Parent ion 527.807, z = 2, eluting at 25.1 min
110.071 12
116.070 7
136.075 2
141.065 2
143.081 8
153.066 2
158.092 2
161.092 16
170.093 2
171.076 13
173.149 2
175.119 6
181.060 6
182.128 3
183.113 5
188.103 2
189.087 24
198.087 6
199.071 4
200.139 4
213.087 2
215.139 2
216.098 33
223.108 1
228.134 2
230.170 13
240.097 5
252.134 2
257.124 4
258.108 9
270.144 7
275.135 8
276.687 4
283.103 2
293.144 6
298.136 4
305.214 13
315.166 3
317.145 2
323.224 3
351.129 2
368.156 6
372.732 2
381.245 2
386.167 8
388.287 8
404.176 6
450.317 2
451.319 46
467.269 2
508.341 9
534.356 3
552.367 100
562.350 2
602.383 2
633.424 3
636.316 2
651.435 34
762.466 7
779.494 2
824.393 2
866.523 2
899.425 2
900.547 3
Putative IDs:
1) STSQVTK[+304.2071] - near certain, 99%
Molecular formula: C38[13C]7H80N10[15N]2O16
Calculated monoisotopic mass: 1053.5991 Da
Protein match: Targeting protein for Xklp2 (Tpx2, A2APB8)
Location: 252-258
Organism: Mus musculus
Order not shown by the fragments: S1-T2
Peak assignments: 451.319 = y1 | 552.367 = y2 | 651.435 = y3 | 779.494 = y4 | 866.523 = y5 | 189.087 = b2 | 404.176 = b4 | 534.356 = y2-H2O | 633.424 = y3-H2O | 762.466 = y4-NH3 | 381.245 = y4-H2O²⁺ | 171.076 = b2-H2O | 258.108 = b3-H2O | 386.167 = b4-H2O | 161.092 = a2 | 188.103 = internal-SQ-CO | 198.087 = internal-SQ-H2O | 200.139 = internal-QV-CO | 216.098 = internal-SQ | 228.134 = internal-QV | 315.166 = internal-SQV | 317.145 = internal-TSQ | 305.214 = intact tag

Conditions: Material from Mus musculus was analysed. Experimental condition: material: chondrocytes; extract: total protein (unenriched); fraction: 03. Peptides were generated by digestion with trypsin. Instrument = Orbitrap Fusion Lumos.